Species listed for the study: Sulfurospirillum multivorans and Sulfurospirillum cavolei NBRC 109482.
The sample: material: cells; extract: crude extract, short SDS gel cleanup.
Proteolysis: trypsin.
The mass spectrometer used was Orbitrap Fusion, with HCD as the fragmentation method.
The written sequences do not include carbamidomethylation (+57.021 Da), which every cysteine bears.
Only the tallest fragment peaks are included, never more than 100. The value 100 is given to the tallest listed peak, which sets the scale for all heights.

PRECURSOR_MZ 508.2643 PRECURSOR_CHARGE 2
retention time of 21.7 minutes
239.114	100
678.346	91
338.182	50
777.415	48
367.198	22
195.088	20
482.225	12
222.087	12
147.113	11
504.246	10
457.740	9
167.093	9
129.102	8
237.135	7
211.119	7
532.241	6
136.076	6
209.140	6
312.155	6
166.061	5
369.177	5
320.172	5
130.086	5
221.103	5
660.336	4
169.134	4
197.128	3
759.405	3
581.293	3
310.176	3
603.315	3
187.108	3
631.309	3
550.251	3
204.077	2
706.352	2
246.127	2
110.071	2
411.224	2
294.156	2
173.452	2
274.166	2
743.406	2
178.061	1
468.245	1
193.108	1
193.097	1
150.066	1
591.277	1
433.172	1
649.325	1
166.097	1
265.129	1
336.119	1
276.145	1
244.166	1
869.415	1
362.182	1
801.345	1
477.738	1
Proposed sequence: THVPVDGYK
How sure: 99%
Next best: none close
Modified residues: none
Chemical formula: C46H70N12O14
Matched intensity: 82%
Cleavages seen: 8 of 8
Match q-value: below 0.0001
Protein: Transcription termination factor Rho (rho, A0AA86AJW6)
Position in protein: 50-58
Protein's organism: Sulfurospirillum multivorans
Peaks accounted for: y1 at 147.113; y2 at 310.176; y3 at 367.198; y4 at 482.225; y5 at 581.293; y6 at 678.346; y7 at 777.415; y8²⁺ at 457.740; b2 at 239.114; b3 at 338.182; b6 at 649.325; b7 at 706.352; b8 at 869.415; y1-H2O at 129.102; y1-NH3 at 130.086; y6-H2O at 660.336; y7-H2O at 759.405; b2-H2O at 221.103; b3-H2O at 320.172; a2 at 211.119; int VP-CO at 169.134; int VP at 197.128; int HV-CO at 209.140; int HV at 237.135; int PVD at 312.155; int DGY at 336.119; int PVDG at 369.177; int VPVD at 411.224; int PVDGY at 532.241; immonium H at 110.071; immonium Y at 136.076